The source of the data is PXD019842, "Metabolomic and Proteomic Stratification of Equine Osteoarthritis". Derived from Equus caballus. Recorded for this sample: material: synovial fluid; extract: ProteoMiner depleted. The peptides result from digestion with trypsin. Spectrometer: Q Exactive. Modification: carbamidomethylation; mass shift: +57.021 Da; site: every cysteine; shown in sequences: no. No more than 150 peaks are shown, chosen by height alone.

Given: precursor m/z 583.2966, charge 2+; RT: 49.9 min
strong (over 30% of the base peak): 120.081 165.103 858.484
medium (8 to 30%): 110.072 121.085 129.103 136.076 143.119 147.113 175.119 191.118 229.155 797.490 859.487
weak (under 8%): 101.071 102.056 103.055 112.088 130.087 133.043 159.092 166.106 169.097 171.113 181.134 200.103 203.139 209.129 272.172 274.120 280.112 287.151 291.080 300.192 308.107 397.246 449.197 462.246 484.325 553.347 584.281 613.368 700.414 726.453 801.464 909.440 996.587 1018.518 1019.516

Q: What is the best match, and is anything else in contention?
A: FCGTFRPAPL
Posterior probability: 99%

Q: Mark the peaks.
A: imm R-NH3 112.088, imm F 120.081, imm F 13C 121.085, imm C(cam) 133.043, int PA 169.097, y2 229.155, a2 280.112, y3 300.192, b2 308.107, y4 397.246, int GTFR 462.246, y5 553.347, y6 700.414, y7 801.464, y8 858.484, y8 13C 859.487, y9 1018.518, y9 13C 1019.516